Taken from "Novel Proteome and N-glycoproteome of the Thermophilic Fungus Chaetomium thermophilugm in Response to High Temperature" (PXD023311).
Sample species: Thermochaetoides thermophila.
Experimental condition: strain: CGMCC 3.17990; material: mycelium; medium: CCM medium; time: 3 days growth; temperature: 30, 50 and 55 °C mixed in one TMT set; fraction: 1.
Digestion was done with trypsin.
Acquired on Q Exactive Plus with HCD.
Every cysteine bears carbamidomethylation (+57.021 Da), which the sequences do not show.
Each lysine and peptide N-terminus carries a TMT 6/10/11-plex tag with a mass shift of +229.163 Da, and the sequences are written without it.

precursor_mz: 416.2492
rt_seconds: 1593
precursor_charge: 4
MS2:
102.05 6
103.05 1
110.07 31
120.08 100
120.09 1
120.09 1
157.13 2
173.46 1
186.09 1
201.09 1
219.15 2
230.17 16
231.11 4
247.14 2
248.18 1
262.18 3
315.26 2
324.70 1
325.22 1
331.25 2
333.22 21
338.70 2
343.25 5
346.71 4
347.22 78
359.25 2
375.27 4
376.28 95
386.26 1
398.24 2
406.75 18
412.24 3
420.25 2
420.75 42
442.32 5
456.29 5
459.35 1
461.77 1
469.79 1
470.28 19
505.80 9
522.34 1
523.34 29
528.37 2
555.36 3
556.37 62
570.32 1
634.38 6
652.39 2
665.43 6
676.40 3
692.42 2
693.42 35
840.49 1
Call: LVNHFVAEFK 0.99
Elemental formula: C74[13C]8H126N16[15N]2O18; Mass error: -1.8 ppm; Intensity explained: 87%; Species: Chaetomium thermophilum; Neutral mass: 1660.968 Da; Residues the ladder does not order: none
Interpreted peaks: 120.08 is imm F, 376.28 is y1, 347.22 is b4++, 556.37 is b3, 420.75 is b5++, 693.42 is b4, 110.07 is imm H, 523.34 is y2, 470.28 is b6++, 230.17 is intact tag, 505.80 is b7++, 102.05 is imm E, 665.43 is a4, 634.38 is y3-H2O, 442.32 is b2, 343.25 is b1, 676.40 is b4-NH3, 262.18 is y2++, 412.24 is b5-NH3++, 219.15 is internal FV-CO, 359.25 is y1-NH3, 652.39 is y3, 528.37 is a3, 338.70 is b4-NH3++, 247.14 is internal FV, 315.26 is a1, 840.49 is b5, 461.77 is b6-NH3++, 201.09 is internal AE, 570.32 is b8++